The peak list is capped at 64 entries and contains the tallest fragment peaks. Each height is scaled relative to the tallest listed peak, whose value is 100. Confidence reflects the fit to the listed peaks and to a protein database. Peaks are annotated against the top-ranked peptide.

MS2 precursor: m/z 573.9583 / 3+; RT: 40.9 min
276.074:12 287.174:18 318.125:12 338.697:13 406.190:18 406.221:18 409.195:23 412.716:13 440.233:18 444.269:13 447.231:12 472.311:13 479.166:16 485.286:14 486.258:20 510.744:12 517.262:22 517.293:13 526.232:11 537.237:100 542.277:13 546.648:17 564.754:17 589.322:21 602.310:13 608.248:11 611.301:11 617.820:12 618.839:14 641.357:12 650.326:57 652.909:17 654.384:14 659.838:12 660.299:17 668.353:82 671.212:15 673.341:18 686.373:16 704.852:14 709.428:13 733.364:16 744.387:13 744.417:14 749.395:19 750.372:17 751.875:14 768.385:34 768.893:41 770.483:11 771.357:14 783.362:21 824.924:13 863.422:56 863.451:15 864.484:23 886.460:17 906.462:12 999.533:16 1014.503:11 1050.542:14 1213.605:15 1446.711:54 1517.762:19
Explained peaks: 287.174 (int(TGK)); 318.125 (y2-NH3); 406.190 (y3); 486.258 (b5); 537.237 (y4); 617.820 (y10^2); 650.326 (y5); 659.838 (y11-NH3^2); 668.353 (y11^2); 749.395 (y6); 768.385 (y13^2); 768.893 (y13^2 13C); 824.924 (y14^2); 863.422 (y7); 1446.711 (y12-H2O); 1517.762 (y13-H2O)
Shortlist:
#1 ALAETGKWNVIMAC(cam)R | 90%
Modified residues: carbamidomethylation on C14
Elemental formula: C74H122N22O21S2
Explained intensity: 44%
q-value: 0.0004
Precursor neutral mass: 1718.853 Da

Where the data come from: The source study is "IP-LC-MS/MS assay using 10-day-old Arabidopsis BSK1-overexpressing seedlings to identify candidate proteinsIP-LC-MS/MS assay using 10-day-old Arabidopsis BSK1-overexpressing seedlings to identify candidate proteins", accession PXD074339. Organism of origin: Arabidopsis thaliana. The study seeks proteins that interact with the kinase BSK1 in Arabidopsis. Seedling proteins extracted in sucrose/Tris buffer, anti-GFP magnetic bead immunoprecipitation, DTT reduction, iodoacetamide alkylation, trypsin digestion; Easy-nLC 1200 coupled to timsTOF Pro LC-MS/MS. The proteins were cleaved with trypsin. Fragmentation: CID; instrument: timsTOF Pro.